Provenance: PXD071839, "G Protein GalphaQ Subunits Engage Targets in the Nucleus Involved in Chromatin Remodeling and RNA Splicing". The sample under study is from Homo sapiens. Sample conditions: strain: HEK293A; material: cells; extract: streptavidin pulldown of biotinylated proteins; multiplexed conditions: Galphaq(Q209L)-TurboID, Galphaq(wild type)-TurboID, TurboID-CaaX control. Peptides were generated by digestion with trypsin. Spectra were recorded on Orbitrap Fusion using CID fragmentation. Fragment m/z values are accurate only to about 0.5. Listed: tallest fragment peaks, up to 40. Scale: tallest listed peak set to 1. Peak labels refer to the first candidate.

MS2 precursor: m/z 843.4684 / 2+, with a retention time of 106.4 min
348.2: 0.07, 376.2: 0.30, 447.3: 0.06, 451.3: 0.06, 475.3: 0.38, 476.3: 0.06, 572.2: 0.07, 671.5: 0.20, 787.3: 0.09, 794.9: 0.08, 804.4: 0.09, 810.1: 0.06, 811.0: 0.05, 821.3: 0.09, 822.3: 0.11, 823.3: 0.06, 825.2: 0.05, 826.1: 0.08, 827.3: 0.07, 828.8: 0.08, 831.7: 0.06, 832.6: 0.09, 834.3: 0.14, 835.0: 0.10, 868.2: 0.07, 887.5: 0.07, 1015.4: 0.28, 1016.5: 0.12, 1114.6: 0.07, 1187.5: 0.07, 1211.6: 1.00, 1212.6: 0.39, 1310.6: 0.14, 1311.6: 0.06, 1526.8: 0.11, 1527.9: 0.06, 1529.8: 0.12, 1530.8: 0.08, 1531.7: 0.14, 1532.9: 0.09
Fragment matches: y8 = 804.4; y10 +PN = 1015.4; y12 +PV = 1211.6; y13 +V = 1310.6; b1 +(+304.21)-A = 376.2; b4 +VPV = 671.5; a1 = 348.2; a2 = 447.3; b2 or y5 = 475.3; parent-H2O++ = 834.3; y10 iso1 = 1016.5; y12 iso1 = 1212.6; y13 iso1 = 1311.6
Likeliest peptide: (+304.21)-AVPVPNMTPSGVGR
Confidence in the match: 0.99
Mods: a TMTpro tag on the N-terminus | Theoretical neutral mass: 1684.9255 Da | Precursor error: -1.9 ppm | Matched intensity: 60% | Bond coverage: 4 of 13 | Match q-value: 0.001 | Order not fixed by the main ion series: P3-V4, P5-N6, M7-R14